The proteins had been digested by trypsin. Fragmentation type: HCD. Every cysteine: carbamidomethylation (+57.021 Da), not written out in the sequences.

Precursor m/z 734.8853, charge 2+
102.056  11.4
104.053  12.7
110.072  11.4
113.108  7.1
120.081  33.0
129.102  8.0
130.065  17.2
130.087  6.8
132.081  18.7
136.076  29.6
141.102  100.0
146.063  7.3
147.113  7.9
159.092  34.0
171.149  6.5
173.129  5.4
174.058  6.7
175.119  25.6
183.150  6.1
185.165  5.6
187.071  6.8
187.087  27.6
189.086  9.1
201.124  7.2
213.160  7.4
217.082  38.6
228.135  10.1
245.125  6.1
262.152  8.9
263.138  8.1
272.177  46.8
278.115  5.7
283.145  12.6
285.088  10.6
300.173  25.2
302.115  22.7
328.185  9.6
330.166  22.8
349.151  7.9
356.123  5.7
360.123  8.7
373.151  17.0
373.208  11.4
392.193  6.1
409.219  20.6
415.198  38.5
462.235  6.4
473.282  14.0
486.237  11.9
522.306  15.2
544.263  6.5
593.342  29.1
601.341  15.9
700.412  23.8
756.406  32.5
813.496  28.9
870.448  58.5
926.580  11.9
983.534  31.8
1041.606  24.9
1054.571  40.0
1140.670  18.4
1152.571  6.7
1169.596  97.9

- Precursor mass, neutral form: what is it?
  Take the m/z, subtract 1.00728, multiply what remains by 2, and you get 1467.756 Da.

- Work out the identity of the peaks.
  1169.596: y(10), 870.448: y(7), 272.177: a(2), 1054.571: y(9), 415.198: b(3), 159.092: imm(W), 120.081: imm(F), 756.406: y(6), 983.534: y(8), 136.076: imm(Y), 593.342: y(5), 175.119: y(1), 300.173: b(2), 302.115: WD internal, 409.219: y(3), 373.151: WDA internal, 522.306: y(4), 486.237: b(4), 228.135: LN internal, 262.152: y(2), 349.151: NYA internal, 187.071: DA internal, 1152.571: y(10)-NH3, 462.235: ALNY internal, 245.125: y(2)-NH3, 392.193: y(3)-NH3, 278.115: NY internal

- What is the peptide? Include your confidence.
  LWDALNYAIFSR
Probability: 0.99
Another precursor seems to contribute: SEIVDILVQGLQR, 2+, precursor 735.42. Ions: 217.082: b(2), 330.166: b(3), 473.282: y(4), 544.263: b(5), 601.341: y(5), 700.412: y(6), 813.496: y(7), 926.580: y(8), 1041.606: y(9), 1140.670: y(10)